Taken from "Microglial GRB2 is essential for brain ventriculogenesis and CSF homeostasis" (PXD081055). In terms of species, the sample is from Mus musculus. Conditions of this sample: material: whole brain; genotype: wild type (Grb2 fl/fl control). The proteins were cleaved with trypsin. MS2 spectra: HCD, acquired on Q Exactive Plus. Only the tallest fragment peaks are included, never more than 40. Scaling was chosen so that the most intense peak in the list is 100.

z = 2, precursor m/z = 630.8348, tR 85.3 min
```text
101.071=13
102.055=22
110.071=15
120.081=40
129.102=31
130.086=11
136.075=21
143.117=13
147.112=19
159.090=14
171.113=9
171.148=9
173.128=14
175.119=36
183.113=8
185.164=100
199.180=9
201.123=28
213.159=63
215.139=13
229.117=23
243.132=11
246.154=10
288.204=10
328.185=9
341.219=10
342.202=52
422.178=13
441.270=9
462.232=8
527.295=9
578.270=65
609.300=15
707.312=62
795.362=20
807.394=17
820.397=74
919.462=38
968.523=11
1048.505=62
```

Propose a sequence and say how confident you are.
LVEVLEGVC[Carbamidomethyl]SR
Certainty: 0.99

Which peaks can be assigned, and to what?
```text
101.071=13 ?
102.055=22 E immonium
110.071=15 ?
120.081=40 ?
129.102=31 ?
130.086=11 ?
136.075=21 ?
143.117=13 ?
147.112=19 ?
159.090=14 ?
171.113=9 ?
171.148=9 ?
173.128=14 ?
175.119=36 y1
183.113=8 ?
185.164=100 a2
199.180=9 ?
201.123=28 int VE-CO
213.159=63 b2
215.139=13 int LE-CO
229.117=23 int VE
243.132=11 int LE
246.154=10 ?
288.204=10 ?
328.185=9 int VEV
341.219=10 ?
342.202=52 b3
422.178=13 y3
441.270=9 b4
462.232=8 ?
527.295=9 ?
578.270=65 y5
609.300=15 ?
707.312=62 y6
795.362=20 ?
807.394=17 ?
820.397=74 y7
919.462=38 y8
968.523=11 ?
1048.505=62 y9
```

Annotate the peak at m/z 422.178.
The ion y3 gives the peak at m/z 422.178; it corresponds to the last 3 residues (CSR), charge 1+.

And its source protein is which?
Protein disulfide isomerase Creld1 (Creld1, Q91XD7), residues 90 to 100.

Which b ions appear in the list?
b2, b3 and b4.